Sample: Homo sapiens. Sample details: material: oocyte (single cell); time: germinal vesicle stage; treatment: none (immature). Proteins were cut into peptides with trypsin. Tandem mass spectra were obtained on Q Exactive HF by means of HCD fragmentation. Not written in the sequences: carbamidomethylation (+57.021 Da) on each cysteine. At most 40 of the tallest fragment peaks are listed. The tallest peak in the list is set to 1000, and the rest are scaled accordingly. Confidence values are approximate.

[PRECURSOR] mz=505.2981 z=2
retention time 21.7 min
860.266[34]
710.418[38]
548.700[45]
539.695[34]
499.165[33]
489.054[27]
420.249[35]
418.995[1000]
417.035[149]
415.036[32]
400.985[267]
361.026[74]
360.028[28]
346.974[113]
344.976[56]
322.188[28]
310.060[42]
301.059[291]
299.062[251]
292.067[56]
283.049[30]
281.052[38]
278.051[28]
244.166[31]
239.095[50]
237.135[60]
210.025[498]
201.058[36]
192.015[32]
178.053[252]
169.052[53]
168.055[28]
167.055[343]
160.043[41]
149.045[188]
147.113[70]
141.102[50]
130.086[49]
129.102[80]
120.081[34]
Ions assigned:
y1-H2O+: 129.102
y1-NH3+: 130.086
y1+: 147.113
y6+: 710.418
First choice: LWAHLIEK (prob. 90%)
Modified residues: none; Elemental formula: C49H76N12O11; Monoisotopic mass: 1008.5757 Da; Mass error: +5.9 ppm; Intensity explained: 5%; Bonds covered: 2 of 7; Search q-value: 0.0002; Source protein: Methylmalonyl-CoA mutase, mitochondrial (MMUT, P22033); Position in protein: 328-335; Species: Homo sapiens; Observed mass: 1008.582 Da; Order not fixed by the main ion series: L1-W2, A3-E7